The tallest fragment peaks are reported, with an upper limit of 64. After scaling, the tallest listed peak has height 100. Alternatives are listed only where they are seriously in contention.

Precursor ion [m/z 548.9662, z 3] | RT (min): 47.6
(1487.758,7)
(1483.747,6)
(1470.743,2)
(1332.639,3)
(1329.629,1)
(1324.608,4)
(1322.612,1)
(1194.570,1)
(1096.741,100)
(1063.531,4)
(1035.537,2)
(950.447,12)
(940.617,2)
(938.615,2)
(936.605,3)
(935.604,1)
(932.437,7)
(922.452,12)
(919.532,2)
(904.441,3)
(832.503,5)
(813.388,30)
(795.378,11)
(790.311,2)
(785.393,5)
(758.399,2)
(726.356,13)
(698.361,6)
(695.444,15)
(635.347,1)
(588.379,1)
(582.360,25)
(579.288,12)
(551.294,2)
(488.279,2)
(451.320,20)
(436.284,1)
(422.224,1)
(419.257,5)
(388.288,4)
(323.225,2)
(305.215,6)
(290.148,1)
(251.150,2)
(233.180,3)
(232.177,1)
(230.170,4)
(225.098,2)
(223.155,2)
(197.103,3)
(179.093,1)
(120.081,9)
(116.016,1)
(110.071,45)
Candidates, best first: {"(tmtpro)-NC(cam)FSHLMK(tmtpro)": 0.99}
Modifications: a TMTpro tag on the N-terminus, carbamidomethylation on C2 and a TMTpro tag on K8
Chemical formula: C60[13C]14H119N15[15N]4O18S2
Precursor mass error: -0.3 ppm
Bond coverage: 7 of 7
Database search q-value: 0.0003
Measured neutral mass: 1643.877 Da
Stretches of unproven order: none
Matched peaks:
imm H	110.071
imm F	120.081
internal-SH-CO	197.103
internal-HL-CO	223.155
internal-SH	225.098
internal-HL	251.150
tag ion	305.215
b1	419.257
y1	451.320
a2	551.294
b2	579.288
y2	582.360
y3	695.444
a3	698.361
b3	726.356
a4	785.393
b4-H2O	795.378
b4	813.388
y4	832.503
y5	919.532
a5	922.452
b5-H2O	932.437
b5	950.447
a6	1035.537
b6	1063.531
b7	1194.570

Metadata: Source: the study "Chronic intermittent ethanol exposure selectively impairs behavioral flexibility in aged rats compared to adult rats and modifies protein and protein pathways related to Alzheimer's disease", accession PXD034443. Sample: Rattus norvegicus. Experimental condition: material: hippocampus; time: aged (70 weeks old at start); tmt mix: ethanol gavage and water gavage rats; fraction: 15. Proteins were cut into peptides with trypsin. Instrument = Q Exactive HF.